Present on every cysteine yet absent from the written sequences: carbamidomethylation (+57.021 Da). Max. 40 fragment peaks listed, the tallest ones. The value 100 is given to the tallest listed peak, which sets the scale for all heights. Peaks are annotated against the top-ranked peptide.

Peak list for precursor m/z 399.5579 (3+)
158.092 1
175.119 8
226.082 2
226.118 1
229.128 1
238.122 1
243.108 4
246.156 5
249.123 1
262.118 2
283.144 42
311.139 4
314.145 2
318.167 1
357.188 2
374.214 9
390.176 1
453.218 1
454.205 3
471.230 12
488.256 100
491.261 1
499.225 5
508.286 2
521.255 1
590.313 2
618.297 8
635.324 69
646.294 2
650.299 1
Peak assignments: 590.313 -> y5, 508.286 -> b4, 491.261 -> b4-NH3
Proposed peptides:
* KIEHVTDLNK (60%)
* another sequence or form (40%)

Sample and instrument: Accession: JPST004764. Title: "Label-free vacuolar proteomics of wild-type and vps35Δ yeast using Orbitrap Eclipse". The sample material stems from Saccharomyces cerevisiae. Sample details: strain: BY4741; material: isolated vacuoles; genotype: vps35 deletion; time: stationary phase. The digesting enzyme was trypsin. Peptides were fragmented with HCD and the spectra were recorded on Orbitrap Eclipse.